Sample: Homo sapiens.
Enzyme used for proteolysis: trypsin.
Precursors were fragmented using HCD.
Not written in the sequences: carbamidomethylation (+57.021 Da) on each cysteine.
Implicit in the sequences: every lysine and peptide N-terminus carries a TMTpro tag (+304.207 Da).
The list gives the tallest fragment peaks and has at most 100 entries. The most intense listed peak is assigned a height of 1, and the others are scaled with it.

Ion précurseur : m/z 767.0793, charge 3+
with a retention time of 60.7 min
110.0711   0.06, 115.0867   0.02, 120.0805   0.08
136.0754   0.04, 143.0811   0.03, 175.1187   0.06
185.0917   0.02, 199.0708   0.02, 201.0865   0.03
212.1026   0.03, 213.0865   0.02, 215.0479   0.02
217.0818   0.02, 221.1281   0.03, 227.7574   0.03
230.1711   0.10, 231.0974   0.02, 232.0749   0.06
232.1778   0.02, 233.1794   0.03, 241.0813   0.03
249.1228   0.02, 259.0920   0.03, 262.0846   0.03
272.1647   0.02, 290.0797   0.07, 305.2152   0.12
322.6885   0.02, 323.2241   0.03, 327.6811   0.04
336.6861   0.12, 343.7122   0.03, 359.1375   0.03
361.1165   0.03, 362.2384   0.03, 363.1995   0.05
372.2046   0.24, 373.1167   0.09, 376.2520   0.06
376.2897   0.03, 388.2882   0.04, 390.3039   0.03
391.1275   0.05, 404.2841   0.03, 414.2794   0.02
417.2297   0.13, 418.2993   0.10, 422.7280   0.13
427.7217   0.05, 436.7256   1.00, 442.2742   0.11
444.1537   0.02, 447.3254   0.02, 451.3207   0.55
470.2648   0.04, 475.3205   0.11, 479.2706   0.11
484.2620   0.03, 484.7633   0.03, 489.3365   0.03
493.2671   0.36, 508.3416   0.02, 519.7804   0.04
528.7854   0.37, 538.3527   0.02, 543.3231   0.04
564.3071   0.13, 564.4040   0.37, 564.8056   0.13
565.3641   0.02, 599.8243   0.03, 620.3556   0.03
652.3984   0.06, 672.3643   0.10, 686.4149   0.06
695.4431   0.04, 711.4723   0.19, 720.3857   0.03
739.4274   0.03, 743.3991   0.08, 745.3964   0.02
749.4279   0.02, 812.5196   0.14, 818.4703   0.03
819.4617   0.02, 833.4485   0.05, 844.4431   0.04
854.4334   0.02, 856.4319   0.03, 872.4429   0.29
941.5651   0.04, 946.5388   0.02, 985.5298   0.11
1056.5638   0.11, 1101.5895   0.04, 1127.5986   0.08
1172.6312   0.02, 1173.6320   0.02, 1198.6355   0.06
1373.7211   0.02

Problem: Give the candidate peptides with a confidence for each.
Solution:
1) HTEAEIAAACETFLK [0.99]

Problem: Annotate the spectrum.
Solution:
- 451.3207: y(1)
- 564.4040: y(2)
- 711.4723: y(3)
- 812.5196: y(4)
- 941.5651: y(5)
- 1101.5895: y(6)
- 1172.6312: y(7)
- 442.2742: b(1)
- 543.3231: b(2)
- 272.1647: b(2) 2+
- 672.3643: b(3)
- 336.6861: b(3) 2+
- 743.3991: b(4)
- 372.2046: b(4) 2+
- 872.4429: b(5)
- 436.7256: b(5) 2+
- 985.5298: b(6)
- 493.2671: b(6) 2+
- 1056.5638: b(7)
- 528.7854: b(7) 2+
- 1127.5986: b(8)
- 564.3071: b(8) 2+
- 1198.6355: b(9)
- 599.8243: b(9) 2+
- 327.6811: b(3)-H2O 2+
- 363.1995: b(4)-H2O 2+
- 854.4334: b(5)-H2O
- 427.7217: b(5)-H2O 2+
- 484.2620: b(6)-H2O 2+
- 519.7804: b(7)-H2O 2+
- 414.2794: a(1)
- 844.4431: a(5)
- 115.0867: AA-CO internal
- 143.0811: AA internal
- 201.0865: EA internal
- 213.0865: TE-H2O internal
- 221.1281: TF-CO internal
- 231.0974: TE internal
- 232.0749: AC internal
- 249.1228: TF internal
- 262.0846: CE-CO internal
- 290.0797: CE internal
- 361.1165: ACE internal
- 373.1167: CET-H2O internal
- 391.1275: CET internal
- 110.0711: immonium H
- 120.0805: immonium F
- 305.2152: tag ion
- 484.7633: b(6)-H2O 2+ iso1
- 564.8056: b(8) 2+ iso1
- 1173.6320: y(7) iso1

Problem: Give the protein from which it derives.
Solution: Alpha-ketoglutarate-dependent dioxygenase FTO (FTO, Q9C0B1), residues 127 to 141.